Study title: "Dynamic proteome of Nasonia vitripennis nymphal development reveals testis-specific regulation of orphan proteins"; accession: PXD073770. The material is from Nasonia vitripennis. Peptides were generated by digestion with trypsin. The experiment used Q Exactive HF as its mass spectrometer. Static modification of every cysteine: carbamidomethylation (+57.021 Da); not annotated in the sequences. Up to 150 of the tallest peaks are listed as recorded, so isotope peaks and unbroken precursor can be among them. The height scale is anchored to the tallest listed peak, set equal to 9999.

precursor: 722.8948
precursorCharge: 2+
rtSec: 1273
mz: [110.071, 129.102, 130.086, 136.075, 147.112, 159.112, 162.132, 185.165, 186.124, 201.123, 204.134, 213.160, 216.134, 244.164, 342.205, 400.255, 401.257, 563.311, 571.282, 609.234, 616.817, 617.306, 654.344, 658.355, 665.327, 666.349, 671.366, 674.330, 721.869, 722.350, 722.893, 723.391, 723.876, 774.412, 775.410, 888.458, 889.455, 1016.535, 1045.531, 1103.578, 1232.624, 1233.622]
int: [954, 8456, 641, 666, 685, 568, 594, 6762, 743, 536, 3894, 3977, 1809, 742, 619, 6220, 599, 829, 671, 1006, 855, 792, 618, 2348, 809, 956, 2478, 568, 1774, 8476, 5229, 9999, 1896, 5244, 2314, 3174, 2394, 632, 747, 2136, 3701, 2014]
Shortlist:
- IVESKNPNYPVGK (confident, 99%)
Modifications: none | Chemical formula: C65H105N17O20 | Calculated mass: 1443.7722 Da | Explained intensity: 68% | Bond coverage: 9 of 12 | Observed mass: 1443.775 Da | Order taken from the database: S4-K5, P7-N8, P10-V11
Assignments:
y1-H2O: 129.102
y1-NH3: 130.086
imm(Y): 136.075
y1: 147.112
a2: 185.165
y2-H2O: 186.124
y2: 204.134
b2: 213.160
int SK: 216.134
b3: 342.205
y4: 400.255
y4 isotope: 401.257
y5: 563.311
int PNYPV: 571.282
y11^2: 616.817
b6-NH3: 654.344
y12^2: 666.349
b6: 671.366
parent^2: 722.893
y7: 774.412
y7 isotope: 775.410
y8: 888.458
y8 isotope: 889.455
b9: 1045.531
y10: 1103.578
y11: 1232.624
y11 isotope: 1233.622